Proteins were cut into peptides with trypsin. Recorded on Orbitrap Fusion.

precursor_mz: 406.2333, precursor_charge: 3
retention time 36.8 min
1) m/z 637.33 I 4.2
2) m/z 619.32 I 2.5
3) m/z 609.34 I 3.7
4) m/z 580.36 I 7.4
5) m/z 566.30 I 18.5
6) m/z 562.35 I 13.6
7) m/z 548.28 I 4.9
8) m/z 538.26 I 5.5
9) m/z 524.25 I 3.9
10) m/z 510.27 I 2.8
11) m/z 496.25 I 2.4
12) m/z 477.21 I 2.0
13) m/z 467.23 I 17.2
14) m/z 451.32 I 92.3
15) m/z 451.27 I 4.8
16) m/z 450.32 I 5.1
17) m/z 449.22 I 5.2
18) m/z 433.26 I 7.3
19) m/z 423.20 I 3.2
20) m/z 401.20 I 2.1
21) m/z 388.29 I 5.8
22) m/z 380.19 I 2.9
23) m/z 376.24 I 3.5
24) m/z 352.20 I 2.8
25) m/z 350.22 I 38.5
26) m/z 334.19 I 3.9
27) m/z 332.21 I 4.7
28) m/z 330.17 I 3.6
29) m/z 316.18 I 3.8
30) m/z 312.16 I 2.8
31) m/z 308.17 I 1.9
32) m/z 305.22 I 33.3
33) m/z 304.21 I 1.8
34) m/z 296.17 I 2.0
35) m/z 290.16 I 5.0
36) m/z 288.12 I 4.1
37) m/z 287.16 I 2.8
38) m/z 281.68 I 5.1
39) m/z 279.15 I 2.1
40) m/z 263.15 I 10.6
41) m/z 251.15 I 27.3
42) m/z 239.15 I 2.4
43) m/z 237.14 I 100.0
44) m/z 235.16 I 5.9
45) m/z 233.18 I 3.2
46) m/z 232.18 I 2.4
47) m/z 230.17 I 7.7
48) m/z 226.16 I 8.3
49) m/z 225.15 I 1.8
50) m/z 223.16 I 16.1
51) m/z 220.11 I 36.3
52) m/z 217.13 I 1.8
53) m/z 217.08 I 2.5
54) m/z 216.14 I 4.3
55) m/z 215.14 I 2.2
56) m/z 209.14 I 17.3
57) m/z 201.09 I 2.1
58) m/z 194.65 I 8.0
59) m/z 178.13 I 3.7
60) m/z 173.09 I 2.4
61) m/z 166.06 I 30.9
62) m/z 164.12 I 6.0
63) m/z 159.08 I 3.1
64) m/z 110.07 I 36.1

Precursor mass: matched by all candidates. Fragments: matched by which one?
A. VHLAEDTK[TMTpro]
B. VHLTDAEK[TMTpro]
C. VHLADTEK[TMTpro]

The answer is B, VHLTDAEK[TMTpro].

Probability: 0.99
Fragment annotation:
| m/z | ion |
|---|---|
| 110.07 | H immonium |
| 173.09 | int(AE-CO) |
| 201.09 | int(AE) |
| 209.14 | a2 |
| 215.14 | int(LT) |
| 217.08 | int(TD) |
| 217.13 | b4-H2O++ |
| 223.16 | int(HL-CO) |
| 226.16 | y1++ |
| 237.14 | b2 |
| 251.15 | int(HL) |
| 281.68 | y2-H2O++ |
| 288.12 | int(TDA) |
| 305.22 | tag ion |
| 312.16 | int(LTD-H2O) |
| 330.17 | int(LTD) |
| 332.21 | b3-H2O |
| 334.19 | int(HLT-H2O) |
| 350.22 | b3 |
| 352.20 | int(HLT) |
| 401.20 | int(LTDA) |
| 433.26 | b4-H2O |
| 451.27 | b4 |
| 451.32 | y1 |
| 467.23 | int(HLTD) |
| 548.28 | b5-H2O |
| 562.35 | y2-H2O |
| 566.30 | b5 |
| 580.36 | y2 |
| 609.34 | a6 |
| 619.32 | b6-H2O |
| 637.33 | b6 |